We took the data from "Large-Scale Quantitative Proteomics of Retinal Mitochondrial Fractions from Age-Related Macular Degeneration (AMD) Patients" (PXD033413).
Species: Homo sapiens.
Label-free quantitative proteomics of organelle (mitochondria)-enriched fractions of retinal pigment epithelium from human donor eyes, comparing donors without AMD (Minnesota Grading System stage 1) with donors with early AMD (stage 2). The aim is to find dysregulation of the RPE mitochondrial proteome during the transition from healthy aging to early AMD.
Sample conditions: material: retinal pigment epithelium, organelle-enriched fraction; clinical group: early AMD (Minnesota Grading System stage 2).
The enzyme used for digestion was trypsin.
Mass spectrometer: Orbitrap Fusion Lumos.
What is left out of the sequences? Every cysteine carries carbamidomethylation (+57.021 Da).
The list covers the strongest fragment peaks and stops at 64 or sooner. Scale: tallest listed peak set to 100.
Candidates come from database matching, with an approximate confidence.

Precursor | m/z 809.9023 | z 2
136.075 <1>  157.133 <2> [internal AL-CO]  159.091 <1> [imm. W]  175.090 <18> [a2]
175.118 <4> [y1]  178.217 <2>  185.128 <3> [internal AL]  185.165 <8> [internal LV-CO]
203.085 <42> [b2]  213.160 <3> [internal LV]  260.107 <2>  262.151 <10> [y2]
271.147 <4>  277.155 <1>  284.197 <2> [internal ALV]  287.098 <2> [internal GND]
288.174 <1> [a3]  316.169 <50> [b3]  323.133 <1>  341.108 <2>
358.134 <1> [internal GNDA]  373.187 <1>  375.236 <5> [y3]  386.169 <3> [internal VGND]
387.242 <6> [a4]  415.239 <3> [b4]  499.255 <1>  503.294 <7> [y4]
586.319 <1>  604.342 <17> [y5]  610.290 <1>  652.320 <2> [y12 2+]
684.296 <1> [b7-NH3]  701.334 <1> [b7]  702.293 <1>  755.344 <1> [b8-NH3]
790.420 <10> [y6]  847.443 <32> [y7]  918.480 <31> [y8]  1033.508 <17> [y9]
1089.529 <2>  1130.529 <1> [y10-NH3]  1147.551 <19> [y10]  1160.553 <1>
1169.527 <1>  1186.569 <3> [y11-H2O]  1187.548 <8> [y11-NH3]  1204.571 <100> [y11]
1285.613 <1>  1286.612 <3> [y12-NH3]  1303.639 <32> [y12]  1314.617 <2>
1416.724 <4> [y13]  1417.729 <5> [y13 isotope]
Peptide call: MALVGNDAGWTQISR (99%)
Modified residues: none | Calculated mass: 1617.7933 Da | Precursor error: -2.0 ppm | Backbone bonds with an ion: 13 of 14 | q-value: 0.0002 | Neutral mass: 1617.790 Da | Cleavage: one end was not made by the enzyme